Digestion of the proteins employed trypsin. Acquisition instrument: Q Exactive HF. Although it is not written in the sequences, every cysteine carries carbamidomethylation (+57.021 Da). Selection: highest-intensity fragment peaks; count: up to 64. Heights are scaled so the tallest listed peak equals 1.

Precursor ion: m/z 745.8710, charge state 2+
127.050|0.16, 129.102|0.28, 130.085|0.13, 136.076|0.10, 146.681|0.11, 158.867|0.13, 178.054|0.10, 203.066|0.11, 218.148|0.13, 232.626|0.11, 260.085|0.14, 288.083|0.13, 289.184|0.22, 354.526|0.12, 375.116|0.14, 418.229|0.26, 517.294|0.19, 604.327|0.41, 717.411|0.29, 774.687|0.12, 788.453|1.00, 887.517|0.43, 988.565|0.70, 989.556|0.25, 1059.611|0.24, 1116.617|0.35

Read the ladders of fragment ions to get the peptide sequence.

A precursor at m/z 745.8710 with charge 2+ means a neutral mass of 1489.727 Da.

We read the y series from the C-terminus, starting from water plus a proton (19.018):
y2 218.148: +199.130 = a gap (could be A + K, in either order)
y3 289.184: +71.036 = A
y4 418.229: +129.045 = E
y5 517.294: +99.065 = V
y6 604.327: +87.033 = S
y7 717.411: +113.084 = L/I
y8 788.453: +71.042 = A
y9 887.517: +99.064 = V
y10 988.565: +101.048 = T
y11 1059.611: +71.046 = A
y12 1116.617: +57.006 = G
From the last y ion up to MH+: 374.12 = residues left unassigned

The b-ion series, read from the N-terminus, with a start of 1.007 (one proton):
b? 288.083: +287.076 = residues left unassigned
b? 375.116: +87.033 = S

Putting the steps together: [287.076]SGATVALSVEA[199.130]. This is not a full sequence. Read L as L or I.

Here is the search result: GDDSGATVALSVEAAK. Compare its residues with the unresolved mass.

GDD accounts for the 287.076 gap (calc. 287.075).
AK accounts for the 199.130 gap (calc. 199.132).
Peptide mass: 1489.726 Da (calculated).

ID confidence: very strong, 99%
Peak assignments: 788.453: y8; 988.565: y10; 887.517: y9; 604.327: y6; 1116.617: y12; 717.411: y7; 129.102: y1-H2O; 418.229: y4; 1059.611: y11; 289.184: y3; 517.294: y5; 375.116: b4; 260.085: a3; 130.085: y1-NH3; 218.148: y2; 288.083: b3; 203.066: internal-DS